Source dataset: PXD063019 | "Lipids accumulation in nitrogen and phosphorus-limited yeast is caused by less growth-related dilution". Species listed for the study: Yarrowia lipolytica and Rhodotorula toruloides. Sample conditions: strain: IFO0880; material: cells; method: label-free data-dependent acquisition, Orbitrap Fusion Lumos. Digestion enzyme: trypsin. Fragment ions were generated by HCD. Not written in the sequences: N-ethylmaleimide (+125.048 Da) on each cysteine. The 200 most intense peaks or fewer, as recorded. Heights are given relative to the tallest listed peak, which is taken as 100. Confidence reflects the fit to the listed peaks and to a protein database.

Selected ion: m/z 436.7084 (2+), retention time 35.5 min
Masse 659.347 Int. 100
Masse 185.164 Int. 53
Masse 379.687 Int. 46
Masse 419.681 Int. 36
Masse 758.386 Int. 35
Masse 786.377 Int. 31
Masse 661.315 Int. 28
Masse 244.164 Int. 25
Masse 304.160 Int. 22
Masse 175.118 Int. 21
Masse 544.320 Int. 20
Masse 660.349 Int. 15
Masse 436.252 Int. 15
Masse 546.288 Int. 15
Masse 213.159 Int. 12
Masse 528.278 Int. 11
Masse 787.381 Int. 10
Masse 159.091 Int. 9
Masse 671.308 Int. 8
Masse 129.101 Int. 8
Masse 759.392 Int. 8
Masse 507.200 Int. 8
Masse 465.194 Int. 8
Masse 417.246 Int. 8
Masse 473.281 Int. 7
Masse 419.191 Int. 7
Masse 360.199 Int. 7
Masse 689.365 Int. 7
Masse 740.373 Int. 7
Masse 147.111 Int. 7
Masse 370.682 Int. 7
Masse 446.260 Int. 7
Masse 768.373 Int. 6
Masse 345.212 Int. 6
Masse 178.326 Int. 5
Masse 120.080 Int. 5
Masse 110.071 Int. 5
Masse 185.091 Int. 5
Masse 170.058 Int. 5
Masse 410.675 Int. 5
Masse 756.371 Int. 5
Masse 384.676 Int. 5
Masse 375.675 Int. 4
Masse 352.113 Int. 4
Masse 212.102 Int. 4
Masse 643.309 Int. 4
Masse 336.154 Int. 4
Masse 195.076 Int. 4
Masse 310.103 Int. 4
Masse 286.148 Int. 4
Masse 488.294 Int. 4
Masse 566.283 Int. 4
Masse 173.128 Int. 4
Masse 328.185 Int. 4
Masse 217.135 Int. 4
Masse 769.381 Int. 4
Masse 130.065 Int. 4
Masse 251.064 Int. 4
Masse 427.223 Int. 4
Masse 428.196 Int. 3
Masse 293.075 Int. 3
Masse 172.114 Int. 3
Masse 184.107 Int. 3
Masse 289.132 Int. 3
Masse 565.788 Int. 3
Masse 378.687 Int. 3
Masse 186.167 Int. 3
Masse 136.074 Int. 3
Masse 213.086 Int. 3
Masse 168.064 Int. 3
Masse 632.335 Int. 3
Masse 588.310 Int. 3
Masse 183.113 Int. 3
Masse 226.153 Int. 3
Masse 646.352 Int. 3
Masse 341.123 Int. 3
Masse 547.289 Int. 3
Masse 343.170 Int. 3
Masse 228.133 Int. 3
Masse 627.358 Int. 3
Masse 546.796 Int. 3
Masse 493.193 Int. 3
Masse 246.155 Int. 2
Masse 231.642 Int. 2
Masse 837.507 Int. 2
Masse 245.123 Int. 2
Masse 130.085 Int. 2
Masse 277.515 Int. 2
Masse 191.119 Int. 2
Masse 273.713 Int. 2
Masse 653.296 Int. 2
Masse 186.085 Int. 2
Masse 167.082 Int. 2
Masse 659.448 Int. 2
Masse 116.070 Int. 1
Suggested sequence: NPDELER
Conf.: 99%
PTMs: none; Mass error: -1.5 ppm; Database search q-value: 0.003; Taxon: Rhodotorula toruloides; Measured neutral mass: 871.402 Da; Specificity: one end was not made by the enzyme
Annotation: 379.687 y6++; 661.315 y5; 304.160 y2; 175.118 y1; 546.288 y4; 528.278 y4-H2O; 417.246 y3; 370.682 y6-H2O++; 212.102 b2; 643.309 y5-H2O; 195.076 b2-NH3; 310.103 b3-NH3; 286.148 y2-H2O; 428.196 parent-NH3++; 184.107 a2; 547.289 y4 M+1